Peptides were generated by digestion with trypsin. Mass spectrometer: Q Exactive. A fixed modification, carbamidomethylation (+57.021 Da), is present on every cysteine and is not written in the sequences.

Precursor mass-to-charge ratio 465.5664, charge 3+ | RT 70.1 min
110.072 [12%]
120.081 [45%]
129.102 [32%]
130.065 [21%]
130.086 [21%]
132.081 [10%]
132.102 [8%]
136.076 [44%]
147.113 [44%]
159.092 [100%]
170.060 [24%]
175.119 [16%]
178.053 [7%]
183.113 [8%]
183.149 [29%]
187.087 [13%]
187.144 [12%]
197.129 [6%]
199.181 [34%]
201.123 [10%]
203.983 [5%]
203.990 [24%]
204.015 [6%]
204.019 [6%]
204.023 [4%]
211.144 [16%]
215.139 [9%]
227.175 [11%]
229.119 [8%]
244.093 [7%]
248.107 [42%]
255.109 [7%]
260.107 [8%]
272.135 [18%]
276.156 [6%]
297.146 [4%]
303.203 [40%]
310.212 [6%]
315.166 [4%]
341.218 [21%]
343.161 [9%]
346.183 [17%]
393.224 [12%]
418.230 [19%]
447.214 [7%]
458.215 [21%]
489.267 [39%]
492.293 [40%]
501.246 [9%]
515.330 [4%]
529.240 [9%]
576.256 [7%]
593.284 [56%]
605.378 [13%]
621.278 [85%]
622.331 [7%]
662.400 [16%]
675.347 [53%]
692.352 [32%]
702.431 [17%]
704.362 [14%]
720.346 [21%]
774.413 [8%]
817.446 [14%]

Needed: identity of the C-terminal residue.
Lysine, i.e. K.

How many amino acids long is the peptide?
Number of residues: 11.

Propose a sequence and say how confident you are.
RDWYVWADGVK
Posterior probability: 99%
Could also be: nothing close

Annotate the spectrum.
ion	m/z
immonium W	159.092
b4	621.278
a4	593.284
y6	675.347
immonium Y	136.076
y1	147.113
y3	303.203
y5	489.267
y1-H2O	129.102
a5	692.352
b3	458.215
y1-NH3	130.086
b5	720.346
y4	418.230
b2	272.135
int ADGV	343.161
y7	774.413
int ADG	244.093
b2-NH3	255.109